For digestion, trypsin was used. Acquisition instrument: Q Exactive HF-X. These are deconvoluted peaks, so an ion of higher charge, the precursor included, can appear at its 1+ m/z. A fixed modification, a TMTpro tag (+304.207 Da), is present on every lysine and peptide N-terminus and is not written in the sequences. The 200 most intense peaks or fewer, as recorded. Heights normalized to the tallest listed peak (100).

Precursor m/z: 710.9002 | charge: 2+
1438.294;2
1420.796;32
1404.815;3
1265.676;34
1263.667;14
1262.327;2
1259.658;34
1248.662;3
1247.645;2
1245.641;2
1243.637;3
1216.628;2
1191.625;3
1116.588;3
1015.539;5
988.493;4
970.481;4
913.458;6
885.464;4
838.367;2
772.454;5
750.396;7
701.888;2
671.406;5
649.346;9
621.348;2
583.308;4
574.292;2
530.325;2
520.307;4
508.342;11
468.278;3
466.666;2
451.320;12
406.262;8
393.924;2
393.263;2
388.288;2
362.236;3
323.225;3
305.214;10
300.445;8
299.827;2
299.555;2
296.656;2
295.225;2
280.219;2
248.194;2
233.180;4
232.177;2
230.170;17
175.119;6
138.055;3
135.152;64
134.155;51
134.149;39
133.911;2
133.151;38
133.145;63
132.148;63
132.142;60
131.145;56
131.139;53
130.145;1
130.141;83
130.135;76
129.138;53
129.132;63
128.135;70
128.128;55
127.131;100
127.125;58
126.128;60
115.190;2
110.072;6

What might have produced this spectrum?
TNETYGK (firm, 99%)

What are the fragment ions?
451.32 → y1 +K
508.34 → y2 +G
671.41 → y3 +Y
772.45 → y4 +T
1015.54 → y6 +NE
406.26 → b1 +T
520.31 → b2 +N
649.35 → b3 +E
750.40 → b4 +T
913.46 → b5 +Y
970.48 → b6 +G
621.35 → a3
885.46 → a5
1420.80 → prec
305.21 → whole tag
126.13 → reporter ion
127.13 → reporter ion
127.13 → reporter ion
128.13 → reporter ion
128.14 → reporter ion
129.13 → reporter ion
129.14 → reporter ion
130.14 → reporter ion
130.14 → reporter ion
130.15 → reporter ion
131.14 → reporter ion
131.15 → reporter ion
132.14 → reporter ion
132.15 → reporter ion
133.15 → reporter ion
133.15 → reporter ion
134.15 → reporter ion
134.16 → reporter ion
135.15 → reporter ion

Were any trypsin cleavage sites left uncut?
Missed sites: 0.

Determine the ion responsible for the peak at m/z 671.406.
For m/z 671.406, the assignment is y3: the last 3 residues (YGK), charge 1+.